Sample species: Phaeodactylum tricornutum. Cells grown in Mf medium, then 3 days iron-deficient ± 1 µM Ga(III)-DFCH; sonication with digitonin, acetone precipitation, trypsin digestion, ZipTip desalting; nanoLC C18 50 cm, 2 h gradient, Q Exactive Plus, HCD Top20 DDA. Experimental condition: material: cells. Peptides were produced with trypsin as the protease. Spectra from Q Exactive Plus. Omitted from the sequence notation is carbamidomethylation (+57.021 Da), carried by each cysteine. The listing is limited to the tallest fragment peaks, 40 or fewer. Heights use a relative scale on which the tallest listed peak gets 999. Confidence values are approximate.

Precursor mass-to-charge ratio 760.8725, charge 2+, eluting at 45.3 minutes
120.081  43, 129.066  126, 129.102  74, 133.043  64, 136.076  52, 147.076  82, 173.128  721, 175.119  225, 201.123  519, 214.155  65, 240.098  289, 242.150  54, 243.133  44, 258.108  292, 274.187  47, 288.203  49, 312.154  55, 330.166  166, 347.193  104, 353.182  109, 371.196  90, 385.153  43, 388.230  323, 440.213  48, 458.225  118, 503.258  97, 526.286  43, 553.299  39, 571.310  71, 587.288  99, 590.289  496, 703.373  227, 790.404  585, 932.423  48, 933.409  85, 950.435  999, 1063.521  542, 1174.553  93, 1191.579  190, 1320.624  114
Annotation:
m/z 175.119: y1
m/z 274.187: y2
m/z 388.230: y3
m/z 503.258: y4
m/z 590.289: y5
m/z 703.373: y6
m/z 790.404: y7
m/z 950.435: y8
m/z 1063.521: y9
m/z 1191.579: y10
m/z 1320.624: y11
m/z 201.123: b2
m/z 330.166: b3
m/z 458.225: b4
m/z 571.310: b5
m/z 932.423: y8-H2O
m/z 933.409: y8-NH3
m/z 1174.553: y10-NH3
m/z 587.288: y10-H2O^2+
m/z 312.154: b3-H2O
m/z 440.213: b4-H2O
m/z 553.299: b5-H2O
m/z 173.128: a2
m/z 214.155: internal QL-CO
m/z 240.098: internal EQ-H2O
m/z 242.150: internal QL
m/z 243.133: internal LE
m/z 258.108: internal EQ
m/z 133.043: C(cam) immonium
Candidate: SLEQLCSISDNVR
Reliability: high
Mods: only the fixed ones
Molecular formula: C61H105N19O24S
Monoisotopic mass: 1519.7301 Da
Precursor error: +0.3 ppm
Intensity explained: 89%
Bond coverage: 11 of 12
Source protein: Coatomer subunit alpha (PHATRDRAFT_21929, B7G4Z7)
Position in protein: 540-552
Organism: Phaeodactylum tricornutum